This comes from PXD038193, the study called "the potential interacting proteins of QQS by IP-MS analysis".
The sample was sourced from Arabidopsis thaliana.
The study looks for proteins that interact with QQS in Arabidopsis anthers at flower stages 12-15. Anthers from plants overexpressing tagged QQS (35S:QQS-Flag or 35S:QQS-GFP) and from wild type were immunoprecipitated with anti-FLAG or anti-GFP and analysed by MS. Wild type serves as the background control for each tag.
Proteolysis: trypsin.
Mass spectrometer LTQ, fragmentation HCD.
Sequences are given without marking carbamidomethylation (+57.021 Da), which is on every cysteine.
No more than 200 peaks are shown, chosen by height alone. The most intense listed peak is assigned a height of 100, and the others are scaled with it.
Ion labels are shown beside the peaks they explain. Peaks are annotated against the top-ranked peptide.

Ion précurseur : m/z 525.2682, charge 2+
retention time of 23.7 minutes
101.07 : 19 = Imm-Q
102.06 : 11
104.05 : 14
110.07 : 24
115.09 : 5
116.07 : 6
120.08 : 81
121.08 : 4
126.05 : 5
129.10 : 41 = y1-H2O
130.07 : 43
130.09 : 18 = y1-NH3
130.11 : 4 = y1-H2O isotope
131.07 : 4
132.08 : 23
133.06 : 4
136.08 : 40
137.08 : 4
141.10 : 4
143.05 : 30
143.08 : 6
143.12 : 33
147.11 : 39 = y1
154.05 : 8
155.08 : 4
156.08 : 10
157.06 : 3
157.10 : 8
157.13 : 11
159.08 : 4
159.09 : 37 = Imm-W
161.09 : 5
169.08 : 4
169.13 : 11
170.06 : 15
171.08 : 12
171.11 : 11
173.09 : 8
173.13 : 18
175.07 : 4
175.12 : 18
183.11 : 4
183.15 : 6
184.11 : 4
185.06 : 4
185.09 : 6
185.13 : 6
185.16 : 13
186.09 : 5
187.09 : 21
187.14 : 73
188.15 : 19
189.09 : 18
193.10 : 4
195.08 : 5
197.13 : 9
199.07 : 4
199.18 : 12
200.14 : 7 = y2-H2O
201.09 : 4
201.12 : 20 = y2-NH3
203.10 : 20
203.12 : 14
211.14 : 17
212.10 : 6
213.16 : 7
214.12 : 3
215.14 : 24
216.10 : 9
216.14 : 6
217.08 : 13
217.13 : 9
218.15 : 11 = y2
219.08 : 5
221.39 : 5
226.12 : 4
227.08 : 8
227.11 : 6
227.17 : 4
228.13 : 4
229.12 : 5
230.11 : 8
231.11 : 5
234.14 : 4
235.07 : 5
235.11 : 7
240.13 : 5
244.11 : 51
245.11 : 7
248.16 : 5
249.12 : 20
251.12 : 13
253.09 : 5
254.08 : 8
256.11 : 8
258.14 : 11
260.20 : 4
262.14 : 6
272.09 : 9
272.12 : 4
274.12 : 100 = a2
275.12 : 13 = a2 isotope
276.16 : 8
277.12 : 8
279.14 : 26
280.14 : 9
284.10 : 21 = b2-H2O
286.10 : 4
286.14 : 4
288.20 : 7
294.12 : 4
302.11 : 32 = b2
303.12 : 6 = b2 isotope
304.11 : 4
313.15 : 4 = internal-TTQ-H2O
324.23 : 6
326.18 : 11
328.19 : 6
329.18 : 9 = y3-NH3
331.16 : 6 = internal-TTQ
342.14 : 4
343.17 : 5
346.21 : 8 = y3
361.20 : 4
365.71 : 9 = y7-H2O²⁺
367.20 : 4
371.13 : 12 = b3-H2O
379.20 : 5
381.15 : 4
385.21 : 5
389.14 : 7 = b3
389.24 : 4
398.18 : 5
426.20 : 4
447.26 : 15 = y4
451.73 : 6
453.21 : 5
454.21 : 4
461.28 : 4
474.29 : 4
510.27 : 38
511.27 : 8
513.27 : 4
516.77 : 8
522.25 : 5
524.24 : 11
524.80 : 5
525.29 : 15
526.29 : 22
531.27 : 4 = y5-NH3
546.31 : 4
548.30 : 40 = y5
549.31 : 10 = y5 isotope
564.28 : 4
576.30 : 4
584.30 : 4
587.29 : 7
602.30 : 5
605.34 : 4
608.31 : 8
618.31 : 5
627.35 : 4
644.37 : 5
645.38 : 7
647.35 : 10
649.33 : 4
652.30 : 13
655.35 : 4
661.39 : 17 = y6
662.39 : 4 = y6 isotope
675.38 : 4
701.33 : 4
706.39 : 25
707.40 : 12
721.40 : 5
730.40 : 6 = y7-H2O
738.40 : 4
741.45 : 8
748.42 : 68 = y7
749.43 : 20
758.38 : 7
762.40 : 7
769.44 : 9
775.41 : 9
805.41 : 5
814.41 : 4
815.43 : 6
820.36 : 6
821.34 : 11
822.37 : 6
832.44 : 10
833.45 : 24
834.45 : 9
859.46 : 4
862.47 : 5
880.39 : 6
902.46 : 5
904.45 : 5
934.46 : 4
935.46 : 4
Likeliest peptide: DWSITTQAK
Est. probability: 0.99
Molecular formula: C46H72N12O16 | Monoisotopic mass: 1048.5189 Da | Precursor neutral mass: 1048.522 Da